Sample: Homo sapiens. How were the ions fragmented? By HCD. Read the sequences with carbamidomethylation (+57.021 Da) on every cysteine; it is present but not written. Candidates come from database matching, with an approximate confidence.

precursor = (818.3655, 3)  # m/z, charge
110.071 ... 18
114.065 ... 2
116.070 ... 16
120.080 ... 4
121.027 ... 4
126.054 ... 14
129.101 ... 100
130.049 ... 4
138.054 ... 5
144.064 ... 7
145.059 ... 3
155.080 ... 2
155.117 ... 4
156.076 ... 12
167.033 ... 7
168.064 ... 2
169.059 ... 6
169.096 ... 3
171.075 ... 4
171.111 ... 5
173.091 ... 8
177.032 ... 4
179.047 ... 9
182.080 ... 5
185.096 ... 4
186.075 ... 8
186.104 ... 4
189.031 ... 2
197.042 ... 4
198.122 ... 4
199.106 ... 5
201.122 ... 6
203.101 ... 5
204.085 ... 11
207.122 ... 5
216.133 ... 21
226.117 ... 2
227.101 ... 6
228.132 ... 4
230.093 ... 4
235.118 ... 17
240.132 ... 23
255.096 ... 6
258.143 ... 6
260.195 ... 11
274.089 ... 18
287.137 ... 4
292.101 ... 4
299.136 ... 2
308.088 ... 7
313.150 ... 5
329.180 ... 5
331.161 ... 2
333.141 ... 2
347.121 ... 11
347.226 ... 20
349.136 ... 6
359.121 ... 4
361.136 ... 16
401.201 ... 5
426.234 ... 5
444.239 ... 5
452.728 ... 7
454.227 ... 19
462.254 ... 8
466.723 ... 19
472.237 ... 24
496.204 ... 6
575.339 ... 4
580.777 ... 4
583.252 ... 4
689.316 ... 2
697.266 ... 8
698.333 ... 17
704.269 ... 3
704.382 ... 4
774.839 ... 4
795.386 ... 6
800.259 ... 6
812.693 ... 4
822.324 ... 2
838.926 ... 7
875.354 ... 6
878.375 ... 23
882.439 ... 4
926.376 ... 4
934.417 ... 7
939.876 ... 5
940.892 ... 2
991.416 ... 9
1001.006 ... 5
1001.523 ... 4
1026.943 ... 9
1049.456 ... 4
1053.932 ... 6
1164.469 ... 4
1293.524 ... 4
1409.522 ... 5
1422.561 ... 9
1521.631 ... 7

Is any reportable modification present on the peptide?
Yes. Mods: acetylation on the N-terminus.

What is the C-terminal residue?
Residue: leucine or isoleucine (L/I).

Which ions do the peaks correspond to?
472.237 b4, 878.375 y15^2+, 347.226 y3, 466.723 b8^2+, 454.227 b4-H2O, 110.071 immonium H, 698.333 b6, 116.070 a1, 260.195 y2, 1422.561 y12, 1026.943 y18^2+, 991.416 y17^2+, 462.254 y4, 934.417 y8, 1521.631 y13, 144.064 b1, 255.096 b2-H2O, 1053.932 b18^2+, 795.386 b7, 875.354 b15^2+, 939.876 b16^2+, 313.150 int DSK-H2O, 444.239 y4-H2O, 401.201 b3, 426.234 int EKAP, 329.180 int EKA, 1049.456 y9, 1164.469 y10, 704.382 y6, 575.339 y5, 580.777 b10^2+, 812.693 parent-NH3^3+, 1293.524 y11, 331.161 int DSK

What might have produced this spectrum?
#1 [Acetyl]-TEKAPEPHVEEDDDDELDSKL - 99%

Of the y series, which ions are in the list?
y2, y3, y4, y5, y6, y8, y9, y10, y11, y12, y13, y15, y17 and y18.

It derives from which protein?
Rho GDP-dissociation inhibitor 2 (ARHGDIB, P52566), residues 2 to 22.

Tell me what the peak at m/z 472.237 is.
The ion b4 accounts for m/z 472.237: the first 4 residues (TEKA), charge 1+.